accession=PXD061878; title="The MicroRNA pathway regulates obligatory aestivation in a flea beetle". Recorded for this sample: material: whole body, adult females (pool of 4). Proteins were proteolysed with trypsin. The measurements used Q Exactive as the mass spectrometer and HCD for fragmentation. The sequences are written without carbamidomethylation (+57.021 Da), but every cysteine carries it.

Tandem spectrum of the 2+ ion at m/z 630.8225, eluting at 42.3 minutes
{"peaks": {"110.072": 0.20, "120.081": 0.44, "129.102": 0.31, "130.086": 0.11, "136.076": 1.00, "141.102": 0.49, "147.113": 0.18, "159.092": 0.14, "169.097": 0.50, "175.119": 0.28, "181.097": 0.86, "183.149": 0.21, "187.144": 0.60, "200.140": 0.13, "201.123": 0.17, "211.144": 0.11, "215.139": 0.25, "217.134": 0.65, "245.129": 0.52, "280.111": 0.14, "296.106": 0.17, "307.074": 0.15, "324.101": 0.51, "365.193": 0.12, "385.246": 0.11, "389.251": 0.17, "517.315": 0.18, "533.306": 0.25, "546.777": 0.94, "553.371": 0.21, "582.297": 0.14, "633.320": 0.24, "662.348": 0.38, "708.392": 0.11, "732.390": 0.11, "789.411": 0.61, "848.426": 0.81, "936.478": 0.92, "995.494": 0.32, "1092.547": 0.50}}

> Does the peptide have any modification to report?
Modifications to report: none.

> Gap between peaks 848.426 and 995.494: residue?
Gap of 147.068 observed, consistent with residue mass 147.068 for phenylalanine (F).

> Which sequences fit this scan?
1) PAPFWESTAVR 99%

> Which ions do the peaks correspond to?
175.119 y1, 533.306 y5, 662.348 y6, 848.426 y7, 995.494 y8, 1092.547 y9, 546.777 y9^2, 582.297 y10^2, 169.097 b2, 141.102 a2, 120.081 F immonium, 159.092 W immonium

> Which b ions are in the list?
b2.

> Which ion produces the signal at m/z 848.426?
The signal at m/z 848.426 is annotated y7: the last 7 residues (WESTAVR), charge 1+.

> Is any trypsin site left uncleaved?
It has none.